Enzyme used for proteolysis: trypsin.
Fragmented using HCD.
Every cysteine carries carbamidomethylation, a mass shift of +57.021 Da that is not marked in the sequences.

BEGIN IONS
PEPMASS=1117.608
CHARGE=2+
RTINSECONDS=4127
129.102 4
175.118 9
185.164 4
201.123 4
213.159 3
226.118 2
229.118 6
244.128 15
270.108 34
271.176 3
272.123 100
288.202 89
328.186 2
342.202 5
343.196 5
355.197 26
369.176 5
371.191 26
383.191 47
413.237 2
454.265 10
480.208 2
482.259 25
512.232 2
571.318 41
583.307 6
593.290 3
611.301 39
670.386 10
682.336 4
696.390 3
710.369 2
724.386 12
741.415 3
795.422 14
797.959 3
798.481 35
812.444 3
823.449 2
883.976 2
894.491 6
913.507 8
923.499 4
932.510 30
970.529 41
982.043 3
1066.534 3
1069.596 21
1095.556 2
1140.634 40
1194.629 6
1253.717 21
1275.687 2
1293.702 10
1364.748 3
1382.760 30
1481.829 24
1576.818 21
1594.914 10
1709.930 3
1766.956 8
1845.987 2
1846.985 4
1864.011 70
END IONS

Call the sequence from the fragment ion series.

For the precursor at m/z 1117.608 in charge state 2+, the neutral mass is 2233.201 Da.

Start at 19.018 (water plus a proton) and follow the y series from the C-terminus:
y1 175.118: +156.100 = R
y2 288.202: +113.084 = L/I
y? 571.318: +283.116 = maybe P + W; order not shown
y? 670.386: +99.068 = V
y? 798.481: +128.095 = K
y? 913.507: +115.026 = D
y? 970.529: +57.022 = G
y? 1069.596: +99.067 = V
y? 1140.634: +71.038 = A
y? 1253.717: +113.083 = L/I
y? 1382.760: +129.043 = E
y? 1481.829: +99.069 = V
y? 1594.914: +113.085 = L/I
y? 1709.930: +115.016 = D
y? 1766.956: +57.026 = G
y? 1864.011: +97.055 = P
Last y -> MH+ (whole peptide): 370.20 = an open gap

b series, N-terminal end first, starting from the mass of a proton (1.007):
b2 272.123: +271.116 = maybe D + R; order not shown
b3 371.191: +99.068 = V

So far the sequence reads [271.116 Da]VPGDLVELAVGDKV[283.116 Da]LR, with masses in place of the unread parts. L = Leu or Ile.

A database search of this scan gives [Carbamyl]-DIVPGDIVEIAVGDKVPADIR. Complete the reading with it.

Gap 271.116 -> [Carbamyl]-DI (271.117)
Gap 283.116 -> PAD (283.117)
Whole peptide: calculated 2233.195 Da, measured 2233.201.

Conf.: firm
Peaks accounted for: 175.118 -> y(1)+, 185.164 -> int IV-CO, 201.123 -> int DI-CO, 213.159 -> int IV, 229.118 -> int DI, 244.128 -> a(2)+, 270.108 -> int PGD, 271.176 -> y(2)-NH3+, 272.123 -> b(2)+, 288.202 -> y(2)+, 328.186 -> int DIV, 342.202 -> int IVE, 343.196 -> a(3)+, 369.176 -> int VPGD, 371.191 -> b(3)+, 383.191 -> int PGDI, 413.237 -> int VEIA, 482.259 -> int PGDIV, 571.318 -> y(5)+, 611.301 -> int PGDIVE, 670.386 -> y(6)+, 741.415 -> y(14)++, 797.959 -> y(15)++, 798.481 -> y(7)+, 883.976 -> y(17)++, 913.507 -> y(8)+, 923.499 -> y(18)-H2O++, 932.510 -> y(18)++, 970.529 -> y(9)+, 982.043 -> y(19)++, 1069.596 -> y(10)+, 1140.634 -> y(11)+, 1253.717 -> y(12)+, 1364.748 -> y(13)-H2O+, 1382.760 -> y(13)+, 1481.829 -> y(14)+, 1594.914 -> y(15)+, 1709.930 -> y(16)+, 1766.956 -> y(17)+, 1845.987 -> y(18)-H2O+, 1846.985 -> y(18)-NH3+, 1864.011 -> y(18)+